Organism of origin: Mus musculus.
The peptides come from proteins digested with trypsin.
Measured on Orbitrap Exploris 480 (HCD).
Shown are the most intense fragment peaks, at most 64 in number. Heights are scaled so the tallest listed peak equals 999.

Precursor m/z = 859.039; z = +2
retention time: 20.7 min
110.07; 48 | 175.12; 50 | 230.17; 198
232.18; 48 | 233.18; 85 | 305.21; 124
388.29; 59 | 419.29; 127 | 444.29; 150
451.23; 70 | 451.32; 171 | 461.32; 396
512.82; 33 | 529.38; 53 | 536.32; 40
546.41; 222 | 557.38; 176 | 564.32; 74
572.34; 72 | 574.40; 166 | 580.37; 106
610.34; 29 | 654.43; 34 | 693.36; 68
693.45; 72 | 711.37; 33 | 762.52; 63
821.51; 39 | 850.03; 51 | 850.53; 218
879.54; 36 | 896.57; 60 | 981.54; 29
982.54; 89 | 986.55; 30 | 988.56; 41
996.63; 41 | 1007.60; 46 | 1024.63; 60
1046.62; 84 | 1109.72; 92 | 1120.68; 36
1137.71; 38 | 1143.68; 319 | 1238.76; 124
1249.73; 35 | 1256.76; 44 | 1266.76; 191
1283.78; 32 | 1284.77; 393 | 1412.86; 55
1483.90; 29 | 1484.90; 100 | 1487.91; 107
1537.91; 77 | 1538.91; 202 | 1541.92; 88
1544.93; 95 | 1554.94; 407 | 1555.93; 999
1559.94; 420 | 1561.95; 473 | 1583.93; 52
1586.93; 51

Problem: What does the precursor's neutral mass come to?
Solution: Using (m/z − 1.00728) × 2, the mass is 1716.063 Da.

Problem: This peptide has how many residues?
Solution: Peptide length = 9 residues.

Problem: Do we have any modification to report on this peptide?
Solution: Modified: yes (a TMTpro tag on the N-terminus and a TMTpro tag on K9).

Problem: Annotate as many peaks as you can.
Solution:
m/z 451.32: y1 +K(tmtpro)
m/z 580.37: y2 +E
m/z 693.45: y3 +I
m/z 821.51: y4 +Q
m/z 1046.62: y6 +PQ
m/z 1143.68: y7 +P
m/z 572.34: y7^2
m/z 1256.76: y8 +L
m/z 461.32: b1 +(tmtpro)-R
m/z 574.40: b2 +L
m/z 896.57: b5 +PPQ
m/z 1024.63: b6 +Q
m/z 512.82: b6^2
m/z 1137.71: b7 +I
m/z 1266.76: b8 +E
m/z 1238.76: y8-18
m/z 557.38: b2-17
m/z 654.43: b3-17
m/z 879.54: b5-17
m/z 1007.60: b6-17
m/z 1120.68: b7-17
m/z 1249.73: b8-17
m/z 546.41: a2
m/z 996.63: a6
m/z 1109.72: a7
m/z 850.03: prec-18^2
m/z 850.53: prec-17^2
m/z 451.23: int. PPQQ
m/z 564.32: int. PPQQI
m/z 693.36: int. PPQQIE
m/z 305.21: cleaved tag

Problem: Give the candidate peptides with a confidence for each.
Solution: (tmtpro)-RLPPQQIEK(tmtpro) (secure)

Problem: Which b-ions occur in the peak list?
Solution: b1, b2, b5, b6, b7 and b8.

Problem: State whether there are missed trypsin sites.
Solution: n = 1; after R1.